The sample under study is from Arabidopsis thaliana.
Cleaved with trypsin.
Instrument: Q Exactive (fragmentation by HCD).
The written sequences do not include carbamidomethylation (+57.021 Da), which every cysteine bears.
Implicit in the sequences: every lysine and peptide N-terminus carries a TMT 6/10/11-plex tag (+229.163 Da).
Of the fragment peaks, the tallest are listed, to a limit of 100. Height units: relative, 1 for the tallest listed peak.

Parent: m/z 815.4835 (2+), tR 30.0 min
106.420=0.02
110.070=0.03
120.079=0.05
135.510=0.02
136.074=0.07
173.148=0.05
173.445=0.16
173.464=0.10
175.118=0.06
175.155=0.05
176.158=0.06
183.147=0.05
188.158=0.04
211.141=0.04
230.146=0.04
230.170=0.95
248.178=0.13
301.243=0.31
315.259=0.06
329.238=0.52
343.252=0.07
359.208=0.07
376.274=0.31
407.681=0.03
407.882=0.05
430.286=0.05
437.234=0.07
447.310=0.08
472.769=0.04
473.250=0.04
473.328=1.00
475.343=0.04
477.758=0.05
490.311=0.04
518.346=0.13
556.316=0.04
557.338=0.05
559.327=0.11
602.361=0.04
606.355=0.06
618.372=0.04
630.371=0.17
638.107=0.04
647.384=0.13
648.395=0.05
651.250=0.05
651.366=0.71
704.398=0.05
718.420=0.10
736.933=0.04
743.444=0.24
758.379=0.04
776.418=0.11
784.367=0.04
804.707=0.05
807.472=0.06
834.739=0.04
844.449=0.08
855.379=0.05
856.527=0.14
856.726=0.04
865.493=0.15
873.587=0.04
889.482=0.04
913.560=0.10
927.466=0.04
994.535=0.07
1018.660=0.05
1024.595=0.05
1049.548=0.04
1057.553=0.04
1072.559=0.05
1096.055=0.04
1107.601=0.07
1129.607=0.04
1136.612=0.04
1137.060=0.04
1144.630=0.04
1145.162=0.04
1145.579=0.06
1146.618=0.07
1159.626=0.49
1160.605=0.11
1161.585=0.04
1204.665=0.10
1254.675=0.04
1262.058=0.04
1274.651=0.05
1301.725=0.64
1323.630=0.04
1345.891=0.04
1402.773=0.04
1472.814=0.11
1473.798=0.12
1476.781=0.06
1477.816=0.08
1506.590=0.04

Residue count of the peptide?
A total of 11 residues.

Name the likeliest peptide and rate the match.
VPPLEFAEAAK
Conf.: confident, 99%

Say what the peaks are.
120.08: imm(F); 230.17: intact tag; 301.24: a1; 329.24: b1; 376.27: y1; 430.29: y2-NH3; 437.23: PPLE internal; 447.31: y2; 518.35: y3; 630.37: y4-NH3; 647.38: y4; 651.37: y10++; 718.42: y5; 865.49: y6; 994.54: y7; 1204.67: y9; 1254.68: b10; 1301.73: y10

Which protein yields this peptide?
Probable pectinesterase/pectinesterase inhibitor 32 (PME32, Q9LXK7), residues 42 to 52 (other genes whose proteins hold it: 3).

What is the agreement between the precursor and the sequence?
Expected m/z 815.4844; deviation -1.2 ppm.

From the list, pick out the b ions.
b1 and b10.

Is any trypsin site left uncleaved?
Count: 0.